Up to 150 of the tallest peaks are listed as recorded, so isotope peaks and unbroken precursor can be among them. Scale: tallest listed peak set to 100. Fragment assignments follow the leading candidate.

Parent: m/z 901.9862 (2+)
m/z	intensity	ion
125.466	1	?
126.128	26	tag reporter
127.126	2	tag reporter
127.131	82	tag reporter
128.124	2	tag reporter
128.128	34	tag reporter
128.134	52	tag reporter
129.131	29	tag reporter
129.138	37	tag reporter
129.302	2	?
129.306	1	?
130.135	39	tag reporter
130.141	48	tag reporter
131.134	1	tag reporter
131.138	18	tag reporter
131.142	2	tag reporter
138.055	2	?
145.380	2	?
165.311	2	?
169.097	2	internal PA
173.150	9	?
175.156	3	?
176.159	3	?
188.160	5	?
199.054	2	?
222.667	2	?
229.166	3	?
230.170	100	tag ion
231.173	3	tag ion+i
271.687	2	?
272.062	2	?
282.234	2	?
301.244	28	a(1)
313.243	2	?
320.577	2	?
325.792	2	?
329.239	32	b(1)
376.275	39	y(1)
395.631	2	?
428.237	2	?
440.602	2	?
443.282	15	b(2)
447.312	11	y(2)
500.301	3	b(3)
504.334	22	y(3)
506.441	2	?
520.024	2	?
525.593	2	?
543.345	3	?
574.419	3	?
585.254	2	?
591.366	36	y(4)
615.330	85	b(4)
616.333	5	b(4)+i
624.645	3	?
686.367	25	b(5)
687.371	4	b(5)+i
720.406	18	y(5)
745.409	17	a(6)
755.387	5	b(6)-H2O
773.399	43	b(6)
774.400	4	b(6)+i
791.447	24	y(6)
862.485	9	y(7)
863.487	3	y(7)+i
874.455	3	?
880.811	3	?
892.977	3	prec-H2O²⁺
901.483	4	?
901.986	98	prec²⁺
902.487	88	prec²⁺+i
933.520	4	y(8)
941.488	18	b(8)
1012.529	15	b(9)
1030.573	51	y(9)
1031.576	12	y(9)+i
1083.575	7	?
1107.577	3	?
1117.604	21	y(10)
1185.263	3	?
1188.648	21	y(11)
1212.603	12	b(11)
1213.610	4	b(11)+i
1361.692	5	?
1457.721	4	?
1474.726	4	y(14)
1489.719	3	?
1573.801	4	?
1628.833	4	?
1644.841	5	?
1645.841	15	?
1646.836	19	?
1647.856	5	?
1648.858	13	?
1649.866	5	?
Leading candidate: [+229.1629]-VNGDASPAAAESGAK[+229.1629] [99%]
Modifications: a TMT 6/10/11-plex tag on the N-terminus and a TMT 6/10/11-plex tag on K15
Elemental formula: C70[13C]8H129N19[15N]2O27
Calculated mass: 1801.9576 Da
Error: +0.1 ppm
Backbone bonds with an ion: 14 of 14
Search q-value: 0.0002
Taxon: Homo sapiens
Precursor neutral mass: 1801.958 Da
Stretches of unproven order: none

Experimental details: The sample is from Homo sapiens. The sample was digested using trypsin. The instrument was Q Exactive, and the fragmentation method was HCD.